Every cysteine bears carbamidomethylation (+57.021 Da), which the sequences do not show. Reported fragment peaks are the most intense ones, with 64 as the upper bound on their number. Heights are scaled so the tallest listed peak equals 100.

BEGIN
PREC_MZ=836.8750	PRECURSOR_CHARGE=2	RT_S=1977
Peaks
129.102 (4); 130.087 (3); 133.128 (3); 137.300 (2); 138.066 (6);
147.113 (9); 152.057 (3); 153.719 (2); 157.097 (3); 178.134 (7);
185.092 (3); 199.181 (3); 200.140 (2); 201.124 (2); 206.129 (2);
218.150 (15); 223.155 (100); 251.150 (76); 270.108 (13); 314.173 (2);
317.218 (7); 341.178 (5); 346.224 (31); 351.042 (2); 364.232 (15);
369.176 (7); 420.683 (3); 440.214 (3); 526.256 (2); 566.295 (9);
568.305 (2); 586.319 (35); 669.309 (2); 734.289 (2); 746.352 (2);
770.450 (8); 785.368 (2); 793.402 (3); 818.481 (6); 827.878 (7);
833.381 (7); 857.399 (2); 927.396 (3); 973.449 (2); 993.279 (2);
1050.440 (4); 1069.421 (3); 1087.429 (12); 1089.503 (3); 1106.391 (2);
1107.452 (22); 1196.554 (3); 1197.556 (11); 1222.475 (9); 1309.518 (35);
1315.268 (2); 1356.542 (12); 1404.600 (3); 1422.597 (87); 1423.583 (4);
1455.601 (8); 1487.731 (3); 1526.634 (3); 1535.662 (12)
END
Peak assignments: y1-H2O at 129.102 | y1-NH3 at 130.087 | y1 at 147.113 | y2-H2O at 200.140 | y2-NH3 at 201.124 | y2 at 218.150 | a2 at 223.155 | b2 at 251.150 | int(PGD) at 270.108 | y3 at 317.218 | b3-H2O at 346.224 | b3 at 364.232 | int(PGDV) at 369.176 | b8^2+ at 420.683 | int(PGDVA) at 440.214 | b5 at 566.295 | y6-H2O at 568.305 | y6 at 586.319 | y7 at 746.352 | p-H2O^2+ at 827.878 | y8 at 833.381 | b9 at 927.396 | y10 at 1050.440 | b10-H2O at 1069.421 | b10 at 1087.429 | y11 at 1107.452 | y12 at 1222.475 | y13 at 1309.518 | b13 at 1356.542 | y14-H2O at 1404.600 | y14 at 1422.597 | b14 at 1455.601 | b15 at 1526.634 | y15 at 1535.662
Ranking:
1. HIISDGGCSCPGDVAK: 99%
Elemental formula: C67H109N21O25S2
Theoretical neutral mass: 1671.7345 Da
Bond coverage: 12 of 15
Precursor neutral mass: 1671.735 Da

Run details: Organism(s): Homo sapiens. The technique used to fragment the peptides was HCD.